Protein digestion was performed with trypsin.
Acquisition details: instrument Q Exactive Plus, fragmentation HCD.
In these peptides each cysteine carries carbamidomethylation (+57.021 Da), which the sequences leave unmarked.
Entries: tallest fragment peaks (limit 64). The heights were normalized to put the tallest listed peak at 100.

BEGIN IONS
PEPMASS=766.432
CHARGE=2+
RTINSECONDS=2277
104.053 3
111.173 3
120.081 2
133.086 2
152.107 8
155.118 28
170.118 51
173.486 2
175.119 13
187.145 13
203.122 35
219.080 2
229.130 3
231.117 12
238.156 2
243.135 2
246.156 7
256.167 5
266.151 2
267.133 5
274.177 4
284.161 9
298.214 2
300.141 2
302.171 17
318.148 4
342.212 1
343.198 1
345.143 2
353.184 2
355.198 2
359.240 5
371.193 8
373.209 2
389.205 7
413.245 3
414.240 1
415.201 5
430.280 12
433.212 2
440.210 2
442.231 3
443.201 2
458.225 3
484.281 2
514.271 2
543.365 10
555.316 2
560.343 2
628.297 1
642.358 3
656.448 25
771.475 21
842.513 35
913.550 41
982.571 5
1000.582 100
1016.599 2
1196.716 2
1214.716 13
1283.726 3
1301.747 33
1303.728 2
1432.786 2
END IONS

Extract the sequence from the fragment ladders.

Precursor at m/z 766.432 and 2+, hence neutral mass 1530.849 Da.

From the C-terminus, the y series, with water plus one proton (19.018) as its origin:
y1 175.119: +156.101 = R
y2 246.156: +71.037 = A
y3 359.240: +113.084 = L/I
y4 430.280: +71.040 = A
y5 543.365: +113.085 = L/I
y6 656.448: +113.083 = L/I
y7 771.475: +115.027 = D
y8 842.513: +71.038 = A
y9 913.550: +71.037 = A
y10 1000.582: +87.032 = S
y 1214.716: +214.134 = a gap, perhaps L/I + T
y 1301.747: +87.031 = S
y 1432.786: +131.039 = M
Delta (MH+ - last y): 99.07 = V

b ions in order from the N-terminus, measured from a proton (1.007):
b2 231.117: +230.110 = a gap, perhaps E + T, or M + V
b3 318.148: +87.031 = S

From these steps alone: VMS[gap 214.134]SAADLLALAR. Read L as L or I.

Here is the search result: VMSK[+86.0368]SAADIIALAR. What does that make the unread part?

The gap of 214.134 is K[+86.0368], calculated 214.132.
The peptide's calculated mass is 1530.844 Da.

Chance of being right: 90%
What each peak is: y1 (175.12), y2 (246.16), y3 (359.24), y4 (430.28), y5 (543.37), y6 (656.45), y7 (771.48), y8 (842.51), y9 (913.55), y10 (1000.58), y11 (1214.72), y12 (1301.75), y13 (1432.79), b2 (231.12), b3 (318.15), y2-NH3 (229.13), y3-NH3 (342.21), y10-H2O (982.57), y12-H2O (1283.73), b3-H2O (300.14), b4-H2O (514.27), a2 (203.12), internal MS (219.08), internal ALA (256.17), internal SK[+86.0368]-CO (274.18), internal SK[+86.0368]-H2O (284.16), internal IIA (298.21), internal SK[+86.0368] (302.17), internal SAAD (345.14), internal K[+86.0368]SA-H2O (355.20), internal AADI (371.19), internal K[+86.0368]SA (373.21), internal SK[+86.0368]S (389.21), internal MSK[+86.0368]-H2O (415.20), internal MSK[+86.0368] (433.21), imm M (104.05)